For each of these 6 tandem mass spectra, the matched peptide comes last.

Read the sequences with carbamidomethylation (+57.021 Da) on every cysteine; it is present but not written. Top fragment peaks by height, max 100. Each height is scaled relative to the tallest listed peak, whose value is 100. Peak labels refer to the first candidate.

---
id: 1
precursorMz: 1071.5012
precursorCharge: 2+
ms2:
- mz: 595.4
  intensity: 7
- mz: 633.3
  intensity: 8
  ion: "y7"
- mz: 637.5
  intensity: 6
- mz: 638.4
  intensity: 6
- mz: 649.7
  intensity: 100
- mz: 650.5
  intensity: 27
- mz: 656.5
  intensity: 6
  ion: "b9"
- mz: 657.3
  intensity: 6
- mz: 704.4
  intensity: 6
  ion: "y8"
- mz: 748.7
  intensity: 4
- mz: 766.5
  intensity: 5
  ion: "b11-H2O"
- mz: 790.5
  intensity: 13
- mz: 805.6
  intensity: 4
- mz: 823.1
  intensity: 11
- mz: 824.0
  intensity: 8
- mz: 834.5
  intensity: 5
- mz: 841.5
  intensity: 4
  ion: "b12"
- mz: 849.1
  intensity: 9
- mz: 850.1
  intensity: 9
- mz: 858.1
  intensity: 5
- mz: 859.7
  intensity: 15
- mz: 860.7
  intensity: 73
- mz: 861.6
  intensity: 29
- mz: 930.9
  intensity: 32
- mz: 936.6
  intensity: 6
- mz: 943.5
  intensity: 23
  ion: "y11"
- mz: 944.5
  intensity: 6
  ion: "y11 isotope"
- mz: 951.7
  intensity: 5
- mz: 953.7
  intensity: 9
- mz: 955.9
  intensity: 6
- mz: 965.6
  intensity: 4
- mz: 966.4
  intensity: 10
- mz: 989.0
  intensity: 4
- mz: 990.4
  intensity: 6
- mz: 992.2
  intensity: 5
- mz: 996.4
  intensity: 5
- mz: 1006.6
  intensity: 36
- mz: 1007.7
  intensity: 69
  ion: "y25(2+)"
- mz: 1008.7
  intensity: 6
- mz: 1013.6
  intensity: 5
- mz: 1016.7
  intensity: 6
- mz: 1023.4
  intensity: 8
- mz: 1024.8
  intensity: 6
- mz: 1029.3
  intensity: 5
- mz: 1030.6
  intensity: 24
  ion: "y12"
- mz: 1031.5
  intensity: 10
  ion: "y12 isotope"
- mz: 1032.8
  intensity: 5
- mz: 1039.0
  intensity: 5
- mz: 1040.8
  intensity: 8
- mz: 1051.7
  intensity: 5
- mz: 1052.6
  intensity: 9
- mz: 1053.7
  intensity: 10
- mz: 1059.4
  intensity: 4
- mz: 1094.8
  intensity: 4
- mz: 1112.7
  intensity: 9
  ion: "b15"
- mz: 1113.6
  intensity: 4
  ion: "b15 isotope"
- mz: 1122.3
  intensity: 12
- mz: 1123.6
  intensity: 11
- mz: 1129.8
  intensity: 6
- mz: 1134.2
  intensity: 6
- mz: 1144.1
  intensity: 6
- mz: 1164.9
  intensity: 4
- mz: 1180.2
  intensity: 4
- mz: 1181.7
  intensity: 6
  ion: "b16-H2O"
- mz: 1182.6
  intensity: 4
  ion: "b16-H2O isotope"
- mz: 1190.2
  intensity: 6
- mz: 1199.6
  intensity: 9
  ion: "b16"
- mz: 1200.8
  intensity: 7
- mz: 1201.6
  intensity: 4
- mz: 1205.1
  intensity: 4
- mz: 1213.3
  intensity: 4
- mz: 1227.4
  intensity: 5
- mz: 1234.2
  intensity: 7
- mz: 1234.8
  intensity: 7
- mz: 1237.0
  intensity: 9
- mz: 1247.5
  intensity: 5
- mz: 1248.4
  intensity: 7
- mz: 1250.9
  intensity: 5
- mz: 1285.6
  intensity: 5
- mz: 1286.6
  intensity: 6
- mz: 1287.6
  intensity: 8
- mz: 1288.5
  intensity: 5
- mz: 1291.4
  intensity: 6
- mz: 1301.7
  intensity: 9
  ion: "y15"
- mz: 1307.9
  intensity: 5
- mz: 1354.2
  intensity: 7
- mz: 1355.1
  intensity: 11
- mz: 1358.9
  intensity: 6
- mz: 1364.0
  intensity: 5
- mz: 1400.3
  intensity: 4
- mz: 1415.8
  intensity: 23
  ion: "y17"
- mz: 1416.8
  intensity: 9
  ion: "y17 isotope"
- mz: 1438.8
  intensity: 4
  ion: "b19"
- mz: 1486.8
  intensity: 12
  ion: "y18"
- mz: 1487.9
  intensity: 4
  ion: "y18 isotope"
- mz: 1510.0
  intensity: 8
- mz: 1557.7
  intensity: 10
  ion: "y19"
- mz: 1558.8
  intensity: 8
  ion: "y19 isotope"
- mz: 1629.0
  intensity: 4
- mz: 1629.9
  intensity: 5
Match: AGVGSAAAAAGGGDVSPAAAGASEGGR (0.99)
Monoisotopic mass: 2141.0097 Da
Precursor error: -10.2 ppm
Cleavages seen: 9 of 26
Precursor neutral mass: 2140.988 Da
Order not fixed by the main ion series: A1-G2, V3-A8, G13-V15, P17-A19, G21-R27

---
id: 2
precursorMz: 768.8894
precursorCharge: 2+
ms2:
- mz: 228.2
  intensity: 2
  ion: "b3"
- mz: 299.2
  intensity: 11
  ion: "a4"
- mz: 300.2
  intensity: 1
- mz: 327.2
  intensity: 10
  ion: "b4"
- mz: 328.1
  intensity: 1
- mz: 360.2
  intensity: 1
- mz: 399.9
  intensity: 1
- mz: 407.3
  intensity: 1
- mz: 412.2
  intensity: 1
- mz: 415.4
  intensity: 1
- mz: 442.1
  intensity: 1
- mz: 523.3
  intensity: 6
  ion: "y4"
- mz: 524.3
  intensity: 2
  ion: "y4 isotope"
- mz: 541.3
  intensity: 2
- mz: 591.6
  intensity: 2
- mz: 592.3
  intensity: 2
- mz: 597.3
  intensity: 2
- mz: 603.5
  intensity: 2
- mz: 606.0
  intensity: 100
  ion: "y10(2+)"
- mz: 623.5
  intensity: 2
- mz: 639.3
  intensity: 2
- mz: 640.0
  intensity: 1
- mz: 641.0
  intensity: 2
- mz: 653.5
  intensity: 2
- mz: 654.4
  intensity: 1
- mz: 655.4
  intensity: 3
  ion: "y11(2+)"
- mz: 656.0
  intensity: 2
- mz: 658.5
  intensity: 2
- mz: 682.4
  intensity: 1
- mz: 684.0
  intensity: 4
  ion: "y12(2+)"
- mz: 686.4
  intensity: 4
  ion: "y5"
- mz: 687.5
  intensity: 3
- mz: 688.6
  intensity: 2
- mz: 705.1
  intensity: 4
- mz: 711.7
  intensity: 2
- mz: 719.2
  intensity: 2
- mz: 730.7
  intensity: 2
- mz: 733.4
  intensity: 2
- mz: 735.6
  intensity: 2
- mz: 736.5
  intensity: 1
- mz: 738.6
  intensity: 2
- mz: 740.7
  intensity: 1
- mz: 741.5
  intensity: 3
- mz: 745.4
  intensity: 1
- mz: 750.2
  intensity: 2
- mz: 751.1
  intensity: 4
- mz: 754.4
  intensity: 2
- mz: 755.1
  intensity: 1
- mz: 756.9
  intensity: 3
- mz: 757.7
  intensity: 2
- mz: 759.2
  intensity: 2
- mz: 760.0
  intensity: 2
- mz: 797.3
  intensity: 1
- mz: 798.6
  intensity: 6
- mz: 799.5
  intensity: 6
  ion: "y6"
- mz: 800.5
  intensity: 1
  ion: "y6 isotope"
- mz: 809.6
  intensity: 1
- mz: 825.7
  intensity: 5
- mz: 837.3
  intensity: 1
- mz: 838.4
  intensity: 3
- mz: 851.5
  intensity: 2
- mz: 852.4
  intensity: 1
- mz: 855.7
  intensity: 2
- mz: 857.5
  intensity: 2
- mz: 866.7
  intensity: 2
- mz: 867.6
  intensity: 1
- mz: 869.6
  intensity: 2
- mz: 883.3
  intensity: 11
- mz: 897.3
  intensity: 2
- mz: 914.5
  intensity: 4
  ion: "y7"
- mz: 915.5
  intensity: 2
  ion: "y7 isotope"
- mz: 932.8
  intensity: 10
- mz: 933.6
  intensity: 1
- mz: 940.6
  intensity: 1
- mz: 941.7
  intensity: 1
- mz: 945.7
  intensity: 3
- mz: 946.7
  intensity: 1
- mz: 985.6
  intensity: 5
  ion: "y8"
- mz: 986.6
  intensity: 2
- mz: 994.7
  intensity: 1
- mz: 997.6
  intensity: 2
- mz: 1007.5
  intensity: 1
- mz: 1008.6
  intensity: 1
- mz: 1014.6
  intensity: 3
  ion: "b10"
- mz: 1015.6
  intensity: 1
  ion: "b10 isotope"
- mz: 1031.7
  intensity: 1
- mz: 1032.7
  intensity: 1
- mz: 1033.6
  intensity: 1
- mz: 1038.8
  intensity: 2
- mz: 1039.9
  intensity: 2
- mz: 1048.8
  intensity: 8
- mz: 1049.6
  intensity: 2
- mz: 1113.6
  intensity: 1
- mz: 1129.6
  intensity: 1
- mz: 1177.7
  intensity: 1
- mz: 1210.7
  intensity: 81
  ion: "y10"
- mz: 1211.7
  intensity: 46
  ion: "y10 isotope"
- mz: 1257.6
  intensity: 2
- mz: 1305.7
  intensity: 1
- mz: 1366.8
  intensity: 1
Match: AVGVPQADLYYQGR (0.99)
Monoisotopic mass: 1535.7732 Da
Precursor error: -5.8 ppm
Cleavages seen: 8 of 13
Precursor neutral mass: 1535.764 Da
Order not fixed by the main ion series: A1-V2, P5-Q6, Y11-R14

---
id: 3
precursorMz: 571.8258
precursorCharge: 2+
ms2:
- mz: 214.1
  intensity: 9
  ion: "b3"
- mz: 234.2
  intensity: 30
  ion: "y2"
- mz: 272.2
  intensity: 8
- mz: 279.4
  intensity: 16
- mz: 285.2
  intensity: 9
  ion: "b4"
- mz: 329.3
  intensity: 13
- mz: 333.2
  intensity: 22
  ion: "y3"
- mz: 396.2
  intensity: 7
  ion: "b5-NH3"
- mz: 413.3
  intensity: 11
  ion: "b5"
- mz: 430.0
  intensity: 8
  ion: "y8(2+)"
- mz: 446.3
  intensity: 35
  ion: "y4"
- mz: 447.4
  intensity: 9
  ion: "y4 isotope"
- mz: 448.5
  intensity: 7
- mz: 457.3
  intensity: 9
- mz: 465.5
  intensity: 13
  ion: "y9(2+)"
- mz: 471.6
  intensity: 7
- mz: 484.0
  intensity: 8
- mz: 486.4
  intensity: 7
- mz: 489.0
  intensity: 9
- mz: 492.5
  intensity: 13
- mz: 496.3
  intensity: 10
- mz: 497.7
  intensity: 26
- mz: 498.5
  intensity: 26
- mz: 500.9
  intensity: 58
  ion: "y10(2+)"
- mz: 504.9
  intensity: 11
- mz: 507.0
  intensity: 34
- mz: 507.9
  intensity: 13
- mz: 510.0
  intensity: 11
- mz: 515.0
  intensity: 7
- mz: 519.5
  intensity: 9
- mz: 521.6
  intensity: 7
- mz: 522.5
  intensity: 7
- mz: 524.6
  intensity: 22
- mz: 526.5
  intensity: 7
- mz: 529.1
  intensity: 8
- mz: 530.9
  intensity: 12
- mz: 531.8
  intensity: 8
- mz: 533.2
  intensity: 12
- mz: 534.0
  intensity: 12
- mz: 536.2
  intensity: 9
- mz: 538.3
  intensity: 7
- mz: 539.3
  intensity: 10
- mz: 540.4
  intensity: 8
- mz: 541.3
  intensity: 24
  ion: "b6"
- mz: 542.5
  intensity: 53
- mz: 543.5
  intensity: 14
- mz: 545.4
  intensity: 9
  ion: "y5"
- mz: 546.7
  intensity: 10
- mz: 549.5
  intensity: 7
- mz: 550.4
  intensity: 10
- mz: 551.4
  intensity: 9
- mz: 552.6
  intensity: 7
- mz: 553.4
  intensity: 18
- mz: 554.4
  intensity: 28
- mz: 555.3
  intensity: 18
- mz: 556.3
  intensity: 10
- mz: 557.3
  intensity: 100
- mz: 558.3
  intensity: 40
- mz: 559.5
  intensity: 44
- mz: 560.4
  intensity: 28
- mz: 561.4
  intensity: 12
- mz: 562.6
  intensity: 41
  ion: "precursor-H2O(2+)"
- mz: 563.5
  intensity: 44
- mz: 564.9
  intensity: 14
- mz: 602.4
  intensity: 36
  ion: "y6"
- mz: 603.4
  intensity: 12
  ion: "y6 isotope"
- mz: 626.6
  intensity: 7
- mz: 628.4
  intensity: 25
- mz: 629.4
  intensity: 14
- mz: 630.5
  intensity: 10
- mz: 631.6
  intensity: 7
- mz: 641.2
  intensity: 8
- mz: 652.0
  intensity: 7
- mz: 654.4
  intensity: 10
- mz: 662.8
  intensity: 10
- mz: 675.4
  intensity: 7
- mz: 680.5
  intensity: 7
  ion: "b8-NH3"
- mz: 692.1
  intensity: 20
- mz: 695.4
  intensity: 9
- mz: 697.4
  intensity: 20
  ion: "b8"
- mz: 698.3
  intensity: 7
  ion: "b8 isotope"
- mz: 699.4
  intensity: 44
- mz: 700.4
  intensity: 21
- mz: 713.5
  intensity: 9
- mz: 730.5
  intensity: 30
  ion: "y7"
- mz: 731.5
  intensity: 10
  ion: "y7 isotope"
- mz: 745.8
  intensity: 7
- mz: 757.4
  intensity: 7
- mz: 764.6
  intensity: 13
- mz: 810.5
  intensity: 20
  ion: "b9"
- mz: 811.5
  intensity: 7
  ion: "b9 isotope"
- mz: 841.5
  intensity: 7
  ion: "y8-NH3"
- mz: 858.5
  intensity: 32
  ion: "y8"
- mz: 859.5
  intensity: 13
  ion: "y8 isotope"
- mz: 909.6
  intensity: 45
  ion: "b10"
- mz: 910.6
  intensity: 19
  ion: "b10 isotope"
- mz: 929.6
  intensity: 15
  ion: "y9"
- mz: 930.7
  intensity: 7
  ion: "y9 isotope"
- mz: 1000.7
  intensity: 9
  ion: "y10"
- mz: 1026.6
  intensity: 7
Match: AAAAQQGVLVSK (0.99)
Monoisotopic mass: 1141.6455 Da
Precursor error: -7.4 ppm
Cleavages seen: 9 of 11
Precursor neutral mass: 1141.637 Da
Order not fixed by the main ion series: S11-K12

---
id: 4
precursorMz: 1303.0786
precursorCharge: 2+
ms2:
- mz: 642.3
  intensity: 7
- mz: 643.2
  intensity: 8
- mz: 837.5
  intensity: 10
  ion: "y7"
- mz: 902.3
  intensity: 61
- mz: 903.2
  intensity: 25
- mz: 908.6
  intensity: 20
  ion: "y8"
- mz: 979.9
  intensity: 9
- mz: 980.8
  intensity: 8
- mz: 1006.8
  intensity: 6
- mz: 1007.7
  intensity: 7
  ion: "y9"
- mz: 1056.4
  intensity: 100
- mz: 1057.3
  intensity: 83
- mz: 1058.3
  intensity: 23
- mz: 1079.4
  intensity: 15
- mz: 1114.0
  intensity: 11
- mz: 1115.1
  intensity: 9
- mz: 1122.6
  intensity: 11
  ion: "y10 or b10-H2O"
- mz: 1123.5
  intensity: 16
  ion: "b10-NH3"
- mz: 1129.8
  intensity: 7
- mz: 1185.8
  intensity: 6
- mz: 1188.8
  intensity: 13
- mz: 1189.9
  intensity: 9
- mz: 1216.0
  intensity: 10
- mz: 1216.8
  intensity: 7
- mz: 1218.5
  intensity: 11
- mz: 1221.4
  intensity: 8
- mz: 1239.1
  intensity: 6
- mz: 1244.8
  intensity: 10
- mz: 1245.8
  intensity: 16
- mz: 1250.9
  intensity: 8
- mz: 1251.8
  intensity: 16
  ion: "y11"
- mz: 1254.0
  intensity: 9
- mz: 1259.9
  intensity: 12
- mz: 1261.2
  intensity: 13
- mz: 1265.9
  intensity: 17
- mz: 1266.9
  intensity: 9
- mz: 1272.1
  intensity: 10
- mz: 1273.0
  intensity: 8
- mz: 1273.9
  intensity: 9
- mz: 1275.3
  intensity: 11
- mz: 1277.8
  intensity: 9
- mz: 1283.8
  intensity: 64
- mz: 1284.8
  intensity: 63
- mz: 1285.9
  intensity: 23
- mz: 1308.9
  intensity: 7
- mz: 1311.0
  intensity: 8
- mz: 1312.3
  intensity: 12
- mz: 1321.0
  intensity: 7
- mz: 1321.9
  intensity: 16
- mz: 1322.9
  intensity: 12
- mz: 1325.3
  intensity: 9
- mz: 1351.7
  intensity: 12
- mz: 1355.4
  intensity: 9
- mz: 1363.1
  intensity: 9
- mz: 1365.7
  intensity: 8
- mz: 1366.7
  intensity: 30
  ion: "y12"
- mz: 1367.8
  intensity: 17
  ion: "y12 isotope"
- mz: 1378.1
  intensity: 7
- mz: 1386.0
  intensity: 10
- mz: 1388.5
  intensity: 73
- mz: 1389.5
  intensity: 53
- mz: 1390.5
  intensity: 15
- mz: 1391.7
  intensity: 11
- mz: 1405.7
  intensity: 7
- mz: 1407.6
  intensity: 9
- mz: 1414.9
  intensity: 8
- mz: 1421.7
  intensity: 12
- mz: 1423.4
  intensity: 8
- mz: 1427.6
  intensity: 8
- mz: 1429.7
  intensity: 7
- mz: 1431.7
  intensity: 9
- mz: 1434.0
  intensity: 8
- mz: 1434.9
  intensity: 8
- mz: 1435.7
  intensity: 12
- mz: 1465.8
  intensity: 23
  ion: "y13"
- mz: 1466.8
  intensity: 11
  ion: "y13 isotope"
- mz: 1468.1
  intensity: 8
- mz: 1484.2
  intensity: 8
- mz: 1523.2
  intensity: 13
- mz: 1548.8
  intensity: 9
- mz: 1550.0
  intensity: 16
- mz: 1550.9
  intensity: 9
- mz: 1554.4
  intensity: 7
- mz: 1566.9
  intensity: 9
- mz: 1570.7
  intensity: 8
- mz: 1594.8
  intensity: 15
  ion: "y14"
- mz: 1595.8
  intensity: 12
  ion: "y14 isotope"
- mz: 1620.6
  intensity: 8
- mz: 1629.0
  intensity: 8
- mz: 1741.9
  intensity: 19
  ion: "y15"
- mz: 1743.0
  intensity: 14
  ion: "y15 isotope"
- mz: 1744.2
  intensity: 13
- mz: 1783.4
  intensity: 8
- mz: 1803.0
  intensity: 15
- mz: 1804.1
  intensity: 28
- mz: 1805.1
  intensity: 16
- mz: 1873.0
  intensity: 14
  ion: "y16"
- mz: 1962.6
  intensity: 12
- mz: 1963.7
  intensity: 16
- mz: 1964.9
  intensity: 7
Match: LMSSDAQMFEVDEDVAFQSQTVK (0.90)
Monoisotopic mass: 2604.1724 Da
Precursor error: -11.4 ppm
Cleavages seen: 9 of 22
Precursor neutral mass: 2604.143 Da
Order not fixed by the main ion series: L1-Q7, E13-D14, F17-K23

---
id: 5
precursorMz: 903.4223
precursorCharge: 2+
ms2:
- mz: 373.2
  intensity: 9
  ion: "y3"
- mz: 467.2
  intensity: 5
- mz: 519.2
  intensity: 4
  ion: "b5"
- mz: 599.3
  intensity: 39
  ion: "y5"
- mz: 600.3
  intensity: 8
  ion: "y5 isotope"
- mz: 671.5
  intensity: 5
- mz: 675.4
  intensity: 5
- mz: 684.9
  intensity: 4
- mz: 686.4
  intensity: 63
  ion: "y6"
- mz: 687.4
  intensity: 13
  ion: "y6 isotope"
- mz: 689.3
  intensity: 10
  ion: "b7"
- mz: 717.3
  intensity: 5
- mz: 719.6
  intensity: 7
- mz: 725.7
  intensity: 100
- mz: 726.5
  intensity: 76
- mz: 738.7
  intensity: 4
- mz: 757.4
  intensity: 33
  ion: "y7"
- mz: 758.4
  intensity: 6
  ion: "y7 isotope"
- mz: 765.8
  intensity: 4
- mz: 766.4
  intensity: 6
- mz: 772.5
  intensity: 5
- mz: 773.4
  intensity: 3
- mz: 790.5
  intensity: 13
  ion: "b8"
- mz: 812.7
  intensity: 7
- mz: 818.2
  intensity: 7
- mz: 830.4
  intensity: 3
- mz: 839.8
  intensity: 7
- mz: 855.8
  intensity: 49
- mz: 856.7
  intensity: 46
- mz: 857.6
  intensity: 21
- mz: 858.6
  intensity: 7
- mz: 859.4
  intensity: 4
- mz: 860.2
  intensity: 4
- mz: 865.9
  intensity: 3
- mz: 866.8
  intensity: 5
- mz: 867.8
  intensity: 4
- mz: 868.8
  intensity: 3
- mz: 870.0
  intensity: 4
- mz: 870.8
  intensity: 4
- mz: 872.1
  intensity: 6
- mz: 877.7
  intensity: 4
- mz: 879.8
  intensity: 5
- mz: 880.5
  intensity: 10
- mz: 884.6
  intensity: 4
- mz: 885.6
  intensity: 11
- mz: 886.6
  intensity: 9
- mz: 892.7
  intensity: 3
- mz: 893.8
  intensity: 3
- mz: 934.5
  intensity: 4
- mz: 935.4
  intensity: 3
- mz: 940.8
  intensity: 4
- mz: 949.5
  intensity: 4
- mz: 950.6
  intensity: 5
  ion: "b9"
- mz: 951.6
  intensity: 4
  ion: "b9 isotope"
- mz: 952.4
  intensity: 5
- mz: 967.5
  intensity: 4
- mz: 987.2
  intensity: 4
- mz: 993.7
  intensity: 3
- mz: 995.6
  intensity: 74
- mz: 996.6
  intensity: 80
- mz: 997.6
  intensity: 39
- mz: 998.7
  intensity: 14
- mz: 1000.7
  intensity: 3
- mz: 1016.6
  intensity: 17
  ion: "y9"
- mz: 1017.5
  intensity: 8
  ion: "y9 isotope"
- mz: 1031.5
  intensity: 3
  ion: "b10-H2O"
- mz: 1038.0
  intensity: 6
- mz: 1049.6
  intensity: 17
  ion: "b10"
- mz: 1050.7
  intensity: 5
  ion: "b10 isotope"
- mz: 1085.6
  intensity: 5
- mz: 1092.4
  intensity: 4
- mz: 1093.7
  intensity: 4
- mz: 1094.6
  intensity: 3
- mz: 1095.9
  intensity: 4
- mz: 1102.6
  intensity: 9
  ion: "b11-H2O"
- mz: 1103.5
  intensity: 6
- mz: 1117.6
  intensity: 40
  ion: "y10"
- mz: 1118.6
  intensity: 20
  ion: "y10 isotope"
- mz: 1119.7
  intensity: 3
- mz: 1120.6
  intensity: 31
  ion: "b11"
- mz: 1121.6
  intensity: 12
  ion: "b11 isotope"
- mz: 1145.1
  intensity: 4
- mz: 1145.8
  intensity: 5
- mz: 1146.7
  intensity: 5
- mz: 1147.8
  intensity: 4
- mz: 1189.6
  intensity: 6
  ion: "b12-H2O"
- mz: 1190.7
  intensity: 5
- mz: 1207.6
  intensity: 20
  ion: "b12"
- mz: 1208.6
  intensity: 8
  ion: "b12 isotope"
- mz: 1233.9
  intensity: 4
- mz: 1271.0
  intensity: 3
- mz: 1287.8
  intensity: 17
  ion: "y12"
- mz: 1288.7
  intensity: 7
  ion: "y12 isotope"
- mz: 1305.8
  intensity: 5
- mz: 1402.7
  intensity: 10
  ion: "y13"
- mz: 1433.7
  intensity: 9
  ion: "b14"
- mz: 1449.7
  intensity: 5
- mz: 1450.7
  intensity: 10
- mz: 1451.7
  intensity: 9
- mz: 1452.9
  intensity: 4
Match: GAFQDGITCVASPEPTR (0.99)
Monoisotopic mass: 1804.8414 Da
Precursor error: -6.3 ppm
Cleavages seen: 9 of 16
Precursor neutral mass: 1804.830 Da
Order not fixed by the main ion series: G1-Q4, G6-I7, P13-E14, P15-R17

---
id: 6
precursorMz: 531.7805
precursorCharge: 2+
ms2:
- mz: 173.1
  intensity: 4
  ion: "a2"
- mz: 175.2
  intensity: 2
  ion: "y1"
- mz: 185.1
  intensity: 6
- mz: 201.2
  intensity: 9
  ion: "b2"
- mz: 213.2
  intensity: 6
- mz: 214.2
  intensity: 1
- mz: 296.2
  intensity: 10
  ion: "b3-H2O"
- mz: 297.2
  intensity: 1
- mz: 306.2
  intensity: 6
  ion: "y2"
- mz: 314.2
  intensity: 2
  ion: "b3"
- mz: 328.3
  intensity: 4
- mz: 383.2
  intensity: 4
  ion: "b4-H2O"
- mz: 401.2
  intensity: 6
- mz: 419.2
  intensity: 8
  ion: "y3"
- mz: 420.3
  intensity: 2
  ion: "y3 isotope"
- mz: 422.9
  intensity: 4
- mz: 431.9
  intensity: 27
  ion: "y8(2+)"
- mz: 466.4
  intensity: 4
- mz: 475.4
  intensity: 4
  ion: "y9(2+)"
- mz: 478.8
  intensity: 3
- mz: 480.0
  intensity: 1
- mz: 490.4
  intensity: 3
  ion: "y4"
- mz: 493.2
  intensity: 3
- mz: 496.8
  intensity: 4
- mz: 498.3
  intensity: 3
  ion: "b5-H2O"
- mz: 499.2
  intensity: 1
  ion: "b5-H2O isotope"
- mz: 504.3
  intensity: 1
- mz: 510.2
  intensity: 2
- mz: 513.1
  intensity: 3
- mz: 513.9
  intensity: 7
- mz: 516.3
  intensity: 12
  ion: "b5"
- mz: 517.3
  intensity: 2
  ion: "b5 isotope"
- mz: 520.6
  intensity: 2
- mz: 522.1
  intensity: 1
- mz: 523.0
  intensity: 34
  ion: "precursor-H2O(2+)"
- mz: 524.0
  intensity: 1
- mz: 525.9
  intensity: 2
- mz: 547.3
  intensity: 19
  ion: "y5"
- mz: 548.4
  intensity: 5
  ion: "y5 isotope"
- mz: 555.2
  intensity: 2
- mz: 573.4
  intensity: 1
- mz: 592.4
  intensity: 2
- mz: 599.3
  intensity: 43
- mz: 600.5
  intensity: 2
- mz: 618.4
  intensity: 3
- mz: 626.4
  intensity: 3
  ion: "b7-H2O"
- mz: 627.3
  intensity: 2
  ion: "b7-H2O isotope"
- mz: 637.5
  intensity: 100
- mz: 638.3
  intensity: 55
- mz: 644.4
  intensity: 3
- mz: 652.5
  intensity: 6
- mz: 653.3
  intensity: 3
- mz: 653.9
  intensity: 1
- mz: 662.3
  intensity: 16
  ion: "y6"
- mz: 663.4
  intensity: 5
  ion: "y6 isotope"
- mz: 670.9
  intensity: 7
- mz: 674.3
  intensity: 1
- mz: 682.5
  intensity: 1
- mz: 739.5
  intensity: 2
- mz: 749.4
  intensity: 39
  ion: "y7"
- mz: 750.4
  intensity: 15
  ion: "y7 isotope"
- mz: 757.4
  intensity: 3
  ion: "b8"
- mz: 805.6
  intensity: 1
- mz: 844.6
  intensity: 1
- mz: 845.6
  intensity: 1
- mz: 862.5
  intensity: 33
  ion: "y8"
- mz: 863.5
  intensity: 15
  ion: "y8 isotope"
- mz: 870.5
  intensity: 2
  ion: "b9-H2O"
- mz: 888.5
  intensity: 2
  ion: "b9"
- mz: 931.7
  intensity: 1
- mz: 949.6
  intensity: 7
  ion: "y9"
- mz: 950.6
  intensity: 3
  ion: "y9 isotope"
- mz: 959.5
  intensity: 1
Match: LSLSDGALMR (0.99)
Monoisotopic mass: 1061.5539 Da
Precursor error: -7.0 ppm
Cleavages seen: 9 of 9
Precursor neutral mass: 1061.546 Da
Order not fixed by the main ion series: none

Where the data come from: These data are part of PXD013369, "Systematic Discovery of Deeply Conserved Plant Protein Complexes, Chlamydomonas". Origin (species): Chlamydomonas reinhardtii. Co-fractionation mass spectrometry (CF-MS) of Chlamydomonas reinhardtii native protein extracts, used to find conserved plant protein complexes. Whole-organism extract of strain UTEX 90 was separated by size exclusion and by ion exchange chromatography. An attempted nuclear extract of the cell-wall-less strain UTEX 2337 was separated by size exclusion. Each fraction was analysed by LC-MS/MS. The digestion used trypsin. Fragment tolerance: 0.5 m/z.